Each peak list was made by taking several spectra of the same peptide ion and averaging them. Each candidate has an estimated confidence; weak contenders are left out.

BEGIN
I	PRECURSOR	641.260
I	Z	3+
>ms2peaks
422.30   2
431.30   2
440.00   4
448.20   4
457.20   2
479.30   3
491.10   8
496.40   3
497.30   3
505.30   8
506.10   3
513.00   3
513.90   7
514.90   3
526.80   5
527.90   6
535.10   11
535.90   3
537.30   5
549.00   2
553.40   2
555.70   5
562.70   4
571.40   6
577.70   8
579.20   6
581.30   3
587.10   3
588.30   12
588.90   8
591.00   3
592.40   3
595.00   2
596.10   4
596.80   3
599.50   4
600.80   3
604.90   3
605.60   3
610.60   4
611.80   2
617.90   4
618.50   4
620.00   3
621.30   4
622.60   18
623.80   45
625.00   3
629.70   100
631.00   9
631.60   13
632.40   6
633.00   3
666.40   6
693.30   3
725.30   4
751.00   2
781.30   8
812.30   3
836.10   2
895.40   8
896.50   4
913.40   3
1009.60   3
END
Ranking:
1. DSHQQESTNNDEDSTSK (prob. 99%)
Calculated mass: 1920.7569 Da
Bond coverage: 8 of 16
Protein's organism: Rattus norvegicus
Ion assignments:
422.30	y4
537.30	y5
666.40	y6
781.30	y7
895.40	y8
725.30	b6
812.30	b7
913.40	b8
896.50	y8 isotope

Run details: The origin of the sample is Rattus norvegicus. Dissociation method: CID. The fragment scans are low resolution (about ±0.5 m/z).